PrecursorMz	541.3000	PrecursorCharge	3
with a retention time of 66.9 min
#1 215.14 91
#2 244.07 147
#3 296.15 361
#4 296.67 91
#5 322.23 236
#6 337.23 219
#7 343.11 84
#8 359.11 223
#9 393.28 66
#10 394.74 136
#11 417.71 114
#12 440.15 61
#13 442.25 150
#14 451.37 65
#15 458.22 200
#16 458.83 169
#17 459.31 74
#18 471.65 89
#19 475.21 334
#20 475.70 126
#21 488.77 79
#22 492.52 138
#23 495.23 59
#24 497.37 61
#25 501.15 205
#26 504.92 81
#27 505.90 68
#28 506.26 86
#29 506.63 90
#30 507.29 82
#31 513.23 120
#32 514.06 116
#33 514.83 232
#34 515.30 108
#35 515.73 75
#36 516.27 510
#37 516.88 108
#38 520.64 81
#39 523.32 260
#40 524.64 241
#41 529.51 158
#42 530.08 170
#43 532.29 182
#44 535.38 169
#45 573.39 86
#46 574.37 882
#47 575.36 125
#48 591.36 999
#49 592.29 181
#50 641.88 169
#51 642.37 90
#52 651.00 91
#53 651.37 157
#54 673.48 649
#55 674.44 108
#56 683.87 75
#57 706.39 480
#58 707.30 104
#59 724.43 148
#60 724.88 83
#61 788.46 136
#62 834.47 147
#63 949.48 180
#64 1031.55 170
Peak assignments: 322.23 y2 +FR, 393.28 y3 +A, 591.36 y5 +PT, 296.15 y5^2, 706.39 y6 +D, 834.47 y7 +Q, 417.71 y7^2, 949.48 y8 +D, 475.21 y8^2, 673.48 b4, 788.46 b5 +D, 458.83 b6^2 +Q, 516.27 b7^2 +D, 651.00 b10^2 +PTA, 724.43 b11^2 +F, 641.88 b10-H2O^2, 574.37 b3 or y10^2, 1031.55 b7 or y9-NH3, 535.38 precursor-H2O^3, 592.29 y5 13C, 674.44 b4 13C, 707.30 y6 13C
Ranked matches:
#1 [+304.2071]-VAVVDQDPTAFR [very strong]
Mods: a TMTpro tag on the N-terminus | Precursor mass error: -0.9 ppm | Backbone bonds with an ion: 7 of 11 | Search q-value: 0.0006 | Neutral mass: 1620.878 Da | Peptide ends: one end was not made by the enzyme

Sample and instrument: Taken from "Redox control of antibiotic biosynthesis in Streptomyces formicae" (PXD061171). Species sampled: Streptomyces formicae. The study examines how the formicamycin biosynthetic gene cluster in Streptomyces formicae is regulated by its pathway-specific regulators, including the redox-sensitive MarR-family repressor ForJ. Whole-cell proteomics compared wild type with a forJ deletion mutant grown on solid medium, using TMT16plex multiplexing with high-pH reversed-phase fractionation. The sample: material: whole-cell biomass; medium: SFM agar; time: 5 days growth. Protease used: trypsin. Note that the data were acquired on Orbitrap Eclipse with CID fragmentation. Fragments were measured at unit resolution, so match them within 0.5 m/z.